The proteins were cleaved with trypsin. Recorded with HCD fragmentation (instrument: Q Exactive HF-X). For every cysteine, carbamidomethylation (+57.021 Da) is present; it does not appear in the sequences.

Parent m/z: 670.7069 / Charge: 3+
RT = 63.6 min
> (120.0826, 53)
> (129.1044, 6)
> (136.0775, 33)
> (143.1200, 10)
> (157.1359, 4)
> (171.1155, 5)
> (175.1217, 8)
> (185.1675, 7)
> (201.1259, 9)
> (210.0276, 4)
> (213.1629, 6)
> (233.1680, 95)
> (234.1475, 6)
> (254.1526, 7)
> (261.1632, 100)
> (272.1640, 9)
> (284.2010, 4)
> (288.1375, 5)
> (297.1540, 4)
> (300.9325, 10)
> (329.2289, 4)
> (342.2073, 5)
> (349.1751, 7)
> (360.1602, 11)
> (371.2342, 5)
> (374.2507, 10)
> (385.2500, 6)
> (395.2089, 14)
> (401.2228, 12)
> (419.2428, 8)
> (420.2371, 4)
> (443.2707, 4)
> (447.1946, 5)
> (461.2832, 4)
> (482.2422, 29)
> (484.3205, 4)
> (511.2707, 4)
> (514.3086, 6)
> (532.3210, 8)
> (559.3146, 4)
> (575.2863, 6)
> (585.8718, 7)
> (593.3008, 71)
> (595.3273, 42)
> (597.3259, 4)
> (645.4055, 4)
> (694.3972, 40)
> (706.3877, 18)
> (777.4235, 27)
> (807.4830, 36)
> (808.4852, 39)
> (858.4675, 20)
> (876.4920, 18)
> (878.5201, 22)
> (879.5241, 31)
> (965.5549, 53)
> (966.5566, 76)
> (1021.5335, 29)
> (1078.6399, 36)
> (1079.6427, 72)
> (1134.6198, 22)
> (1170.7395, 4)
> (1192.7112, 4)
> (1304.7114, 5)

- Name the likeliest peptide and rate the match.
  KTTLDLADYLVAIPFDSK
Match probability: 99%
Runners-up: none in contention

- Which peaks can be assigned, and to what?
  120.0826 -> imm. F | 129.1044 -> y1-H2O+ | 136.0775 -> imm. Y | 234.1475 -> y2+ | 284.2010 -> internal LVA | 297.1540 -> y5++ | 342.2073 -> internal LDL | 349.1751 -> y3+ | 360.1602 -> internal PFD | 447.1946 -> internal PFDS | 511.2707 -> b9++ | 559.3146 -> b5+ | 575.2863 -> y5-H2O+ | 593.3008 -> y5+ | 706.3877 -> y6+ | 777.4235 -> y7+ | 858.4675 -> b8+ | 876.4920 -> y8+ | 1021.5335 -> b9+ | 1134.6198 -> b10+

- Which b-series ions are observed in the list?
  b5, b8, b9 and b10.